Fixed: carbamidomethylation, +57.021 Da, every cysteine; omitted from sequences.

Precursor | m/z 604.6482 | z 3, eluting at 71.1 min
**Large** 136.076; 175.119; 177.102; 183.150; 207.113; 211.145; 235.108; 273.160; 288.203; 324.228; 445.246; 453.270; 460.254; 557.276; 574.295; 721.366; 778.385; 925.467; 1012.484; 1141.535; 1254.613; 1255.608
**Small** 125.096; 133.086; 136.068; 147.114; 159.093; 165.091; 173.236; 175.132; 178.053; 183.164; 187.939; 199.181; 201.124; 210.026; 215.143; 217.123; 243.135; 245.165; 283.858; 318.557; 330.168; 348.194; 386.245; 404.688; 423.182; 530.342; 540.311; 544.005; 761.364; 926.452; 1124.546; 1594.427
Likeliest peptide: AYLPILESFGFNGDLR
Match confidence: 99%
Modified residues: none; Molecular formula: C85H126N20O24; Calculated mass: 1810.9254 Da; Bonds covered: 12 of 15; From protein: Elongation factor 2 (FUG_LOCUS187912, A0A2H3G3C5); Residues: 771-786
Peak assignments:
y1: 175.119
y2: 288.203
y4: 460.254
y5: 574.295
y6: 721.366
y7: 778.385
y9: 1012.484
y10: 1141.535
y11: 1254.613
b2: 235.108
b3: 348.194
b4: 445.246
y7-NH3: 761.364
a2: 207.113
LP-CO internal: 183.150
LP internal: 211.145
LE internal: 243.135
LPI internal: 324.228
LES internal: 330.168
PILE internal: 453.270
imm Y: 136.076
y11 13C: 1255.608

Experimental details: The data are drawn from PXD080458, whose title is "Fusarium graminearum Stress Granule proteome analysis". Sample origin: Fusarium graminearum. Experimental condition: extract: stress granule-enriched fraction. Proteolytic enzyme: trypsin. Instrument = Q Exactive.